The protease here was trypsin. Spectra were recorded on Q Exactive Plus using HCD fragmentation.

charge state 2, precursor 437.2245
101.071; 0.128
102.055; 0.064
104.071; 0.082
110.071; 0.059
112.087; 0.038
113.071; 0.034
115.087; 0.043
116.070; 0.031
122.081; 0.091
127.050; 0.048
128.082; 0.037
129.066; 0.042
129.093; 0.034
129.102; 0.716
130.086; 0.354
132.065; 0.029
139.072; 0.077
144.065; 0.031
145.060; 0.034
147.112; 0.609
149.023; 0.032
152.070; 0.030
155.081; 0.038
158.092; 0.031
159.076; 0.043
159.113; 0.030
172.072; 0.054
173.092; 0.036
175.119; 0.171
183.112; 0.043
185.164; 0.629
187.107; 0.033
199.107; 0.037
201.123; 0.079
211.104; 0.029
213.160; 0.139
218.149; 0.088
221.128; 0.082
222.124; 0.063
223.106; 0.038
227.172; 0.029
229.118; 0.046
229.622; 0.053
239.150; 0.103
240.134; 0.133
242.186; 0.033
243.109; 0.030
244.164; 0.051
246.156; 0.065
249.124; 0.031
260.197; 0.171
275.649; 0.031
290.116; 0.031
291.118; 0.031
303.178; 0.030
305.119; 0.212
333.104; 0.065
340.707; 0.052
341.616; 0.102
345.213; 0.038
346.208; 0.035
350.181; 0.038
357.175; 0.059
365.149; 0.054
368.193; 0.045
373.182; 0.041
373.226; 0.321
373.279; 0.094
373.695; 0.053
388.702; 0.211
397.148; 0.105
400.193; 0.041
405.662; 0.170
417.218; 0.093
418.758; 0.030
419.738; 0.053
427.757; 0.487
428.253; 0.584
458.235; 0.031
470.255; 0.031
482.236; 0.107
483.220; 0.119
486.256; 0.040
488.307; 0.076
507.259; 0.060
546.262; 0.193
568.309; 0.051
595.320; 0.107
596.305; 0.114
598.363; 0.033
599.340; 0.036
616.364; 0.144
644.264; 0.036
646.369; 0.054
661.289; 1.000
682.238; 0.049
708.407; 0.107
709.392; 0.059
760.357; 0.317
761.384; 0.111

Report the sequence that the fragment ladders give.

The precursor has m/z 437.2245 and charge 2+, which gives a neutral mass of 872.434 Da.

y series, read from the C-terminus, starting from water plus a proton (19.018):
y1 175.119: +156.101 = R
y2 246.156: +71.037 = A
y3 303.178: +57.022 = G
y4 417.218: +114.040 = N
y5 546.262: +129.044 = E
y6 661.289: +115.027 = D
y7 760.357: +99.068 = V
Intact peptide (MH+) less the final y ion: 113.08 = L/I

Peptide matched to the spectrum: IVDENGAR, computed mass 872.435 Da. These steps cannot tell L from I.

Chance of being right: 99%
Explained peaks: 102.055: Imm-E | 112.087: Imm-R-NH3 | 158.092: y1-NH3+ | 175.119: y1+ | 185.164: a2+ | 213.160: b2+ | 243.109: internal NGA | 246.156: y2+ | 303.178: y3+ | 400.193: y4-NH3+ | 417.218: y4+ | 546.262: y5+ | 644.264: y6-NH3+ | 661.289: y6+ | 760.357: y7+